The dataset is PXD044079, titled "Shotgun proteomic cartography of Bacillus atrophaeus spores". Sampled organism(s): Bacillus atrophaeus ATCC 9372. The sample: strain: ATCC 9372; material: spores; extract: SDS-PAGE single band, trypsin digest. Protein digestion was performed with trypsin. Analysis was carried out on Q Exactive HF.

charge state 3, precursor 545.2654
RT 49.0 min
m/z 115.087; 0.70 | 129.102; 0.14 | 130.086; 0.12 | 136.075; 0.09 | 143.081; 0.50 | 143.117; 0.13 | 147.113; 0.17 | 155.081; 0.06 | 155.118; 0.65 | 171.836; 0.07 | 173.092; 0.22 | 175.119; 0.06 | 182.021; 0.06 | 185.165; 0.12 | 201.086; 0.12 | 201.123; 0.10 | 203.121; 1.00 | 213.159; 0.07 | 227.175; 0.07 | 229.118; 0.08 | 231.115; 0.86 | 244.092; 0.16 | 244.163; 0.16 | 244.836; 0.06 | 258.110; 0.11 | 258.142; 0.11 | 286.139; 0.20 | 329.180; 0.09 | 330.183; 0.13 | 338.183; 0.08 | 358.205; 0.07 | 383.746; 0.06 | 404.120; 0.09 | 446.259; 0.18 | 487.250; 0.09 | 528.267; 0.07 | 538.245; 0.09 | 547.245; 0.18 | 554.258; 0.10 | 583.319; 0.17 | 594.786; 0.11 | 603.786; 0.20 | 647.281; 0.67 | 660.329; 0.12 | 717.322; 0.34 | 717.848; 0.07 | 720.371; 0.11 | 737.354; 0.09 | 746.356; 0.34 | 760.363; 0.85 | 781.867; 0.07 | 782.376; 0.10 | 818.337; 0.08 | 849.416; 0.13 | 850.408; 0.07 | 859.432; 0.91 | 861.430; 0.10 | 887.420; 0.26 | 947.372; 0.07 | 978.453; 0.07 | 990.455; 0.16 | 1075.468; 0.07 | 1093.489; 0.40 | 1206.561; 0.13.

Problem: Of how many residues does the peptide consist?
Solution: 15 residues long.

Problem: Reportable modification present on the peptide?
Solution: The answer is no.

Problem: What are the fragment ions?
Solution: 115.087 -> a2, 143.081 -> b2, 1093.489 -> y9, 746.356 -> y13 2+, 603.786 -> y10 2+, 286.139 -> GDL internal, 547.245 -> y9 2+, 446.259 -> y4, 583.319 -> y5, 147.113 -> y1, 244.092 -> AGD internal, 129.102 -> y1-H2O, 849.416 -> y7, 1206.561 -> y10, 130.086 -> y1-NH3, 660.329 -> y11 2+, 720.371 -> y6, 594.786 -> y10-H2O 2+, 258.142 -> y2-H2O, 737.354 -> y13-H2O 2+, 538.245 -> y9-H2O 2+, 978.453 -> y8, 781.867 -> y14 2+, 1075.468 -> y9-H2O, 717.848 -> y12 2+

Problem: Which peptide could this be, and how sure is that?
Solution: AAGDLLDEEHHGLEK
ID confidence: 99%
Alternative assignments: nothing close
Probably co-isolated: VMVIC[Carbamidomethyl]ENPK (2+, m/z 545.28): 231.115 -> b2, 244.163 -> y2, 330.183 -> b3, 358.205 -> y3, 487.250 -> y4, 647.281 -> y5, 760.363 -> y6, 859.432 -> y7